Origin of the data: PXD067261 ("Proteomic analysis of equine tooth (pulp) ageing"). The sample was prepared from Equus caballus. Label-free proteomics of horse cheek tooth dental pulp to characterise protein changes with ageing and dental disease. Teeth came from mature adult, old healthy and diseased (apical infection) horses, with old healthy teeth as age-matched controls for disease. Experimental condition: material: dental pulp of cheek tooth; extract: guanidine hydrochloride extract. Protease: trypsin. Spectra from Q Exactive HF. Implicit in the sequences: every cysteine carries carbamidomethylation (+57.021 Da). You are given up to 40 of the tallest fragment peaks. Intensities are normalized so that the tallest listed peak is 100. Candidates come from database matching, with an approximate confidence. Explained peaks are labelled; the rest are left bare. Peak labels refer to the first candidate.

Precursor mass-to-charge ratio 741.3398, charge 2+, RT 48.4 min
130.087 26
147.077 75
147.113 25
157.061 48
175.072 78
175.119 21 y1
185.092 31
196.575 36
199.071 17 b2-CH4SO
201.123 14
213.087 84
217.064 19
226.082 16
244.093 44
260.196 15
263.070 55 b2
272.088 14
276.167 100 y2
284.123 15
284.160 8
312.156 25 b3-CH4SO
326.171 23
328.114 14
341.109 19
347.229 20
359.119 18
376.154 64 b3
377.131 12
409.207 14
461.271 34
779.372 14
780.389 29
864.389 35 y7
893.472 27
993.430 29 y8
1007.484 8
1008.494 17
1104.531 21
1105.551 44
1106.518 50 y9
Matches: {"M[Oxidation]DILENEVMDTR": "probable, 90%"}
Mods: oxidation on M1
Precursor mass error: +7.6 ppm
Backbone bonds with an ion: 6 of 11
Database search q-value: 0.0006
Observed mass: 1480.665 Da
Order not shown by the fragments: M1-D2, N6-D10